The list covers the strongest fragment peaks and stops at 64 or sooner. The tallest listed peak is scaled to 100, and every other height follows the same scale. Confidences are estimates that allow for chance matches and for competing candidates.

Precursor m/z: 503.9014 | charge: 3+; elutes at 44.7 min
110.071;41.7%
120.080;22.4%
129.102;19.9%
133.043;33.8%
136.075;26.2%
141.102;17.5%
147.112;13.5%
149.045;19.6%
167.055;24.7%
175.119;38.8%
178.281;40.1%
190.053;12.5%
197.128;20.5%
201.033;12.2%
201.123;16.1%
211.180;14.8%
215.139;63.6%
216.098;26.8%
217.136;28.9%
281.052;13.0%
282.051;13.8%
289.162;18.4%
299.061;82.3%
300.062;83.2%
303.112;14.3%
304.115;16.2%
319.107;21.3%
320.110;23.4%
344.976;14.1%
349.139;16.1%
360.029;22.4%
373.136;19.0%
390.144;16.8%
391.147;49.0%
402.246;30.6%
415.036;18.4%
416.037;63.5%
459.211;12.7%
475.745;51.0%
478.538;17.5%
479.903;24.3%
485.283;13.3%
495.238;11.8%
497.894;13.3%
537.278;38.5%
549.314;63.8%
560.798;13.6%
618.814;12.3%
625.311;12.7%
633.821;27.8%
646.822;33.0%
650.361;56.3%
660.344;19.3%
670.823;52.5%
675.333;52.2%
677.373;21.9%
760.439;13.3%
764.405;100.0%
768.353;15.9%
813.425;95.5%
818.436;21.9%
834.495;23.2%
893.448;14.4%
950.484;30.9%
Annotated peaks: y1 at 175.119; y4 at 537.278; y5 at 650.361; y6 at 813.425; y7 at 950.484; y7++ at 475.745; y9++ at 560.798; y11++ at 646.822; y12++ at 675.333; b7++ at 349.139; a1 at 133.043; parent-H2O+++ at 497.894; imm. H at 110.071; imm. F at 120.080; imm. Y at 136.075
Best candidate: C[+57.0215]GGDAVHYLSFQR 0.99
Modifications: carbamidomethylation on C1
Chemical formula: C65H96N20O20S
Monoisotopic mass: 1508.6830 Da

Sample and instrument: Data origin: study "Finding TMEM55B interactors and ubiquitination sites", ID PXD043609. The biological source of the sample is Homo sapiens. The sample: strain: U2OS; material: cells; genotype: overexpression of TMEM55B-GFP; extract: GFP immunoprecipitation, gel bands. The enzyme used for digestion was trypsin. Recorded with HCD fragmentation (instrument: Orbitrap Fusion Lumos).